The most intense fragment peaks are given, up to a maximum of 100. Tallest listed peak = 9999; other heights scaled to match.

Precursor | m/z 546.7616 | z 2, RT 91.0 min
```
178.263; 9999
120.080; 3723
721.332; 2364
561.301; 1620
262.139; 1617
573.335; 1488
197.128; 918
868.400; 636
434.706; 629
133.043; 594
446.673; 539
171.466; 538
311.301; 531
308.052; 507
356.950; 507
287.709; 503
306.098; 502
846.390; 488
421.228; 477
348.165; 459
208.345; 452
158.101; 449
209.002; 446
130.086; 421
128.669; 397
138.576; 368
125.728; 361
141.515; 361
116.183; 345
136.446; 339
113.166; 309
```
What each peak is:
y(2)	262.139
y(4)	561.301
y(5)	721.332
y(6)	868.400
y(6)++	434.706
y(1)-NH3	130.086
a(2)	197.128
immonium F	120.080
immonium C(cam)	133.043
Assignment: [Gln->pyro-Glu]-QLFC[Carbamidomethyl]WLDK 0.70 or [Gln->pyro-Glu]-QLFC[Carbamidomethyl]WIDK 0.30
Neutral mass: 1091.509 Da

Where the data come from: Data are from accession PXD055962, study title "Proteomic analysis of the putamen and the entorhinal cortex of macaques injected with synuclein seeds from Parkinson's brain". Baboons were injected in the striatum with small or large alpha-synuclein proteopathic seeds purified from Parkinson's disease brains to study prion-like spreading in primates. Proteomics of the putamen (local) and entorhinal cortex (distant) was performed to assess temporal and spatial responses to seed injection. Recorded for this sample: organism: Papio (baboon). Digested with trypsin. Fragmentation: HCD; instrument: Orbitrap Fusion Lumos.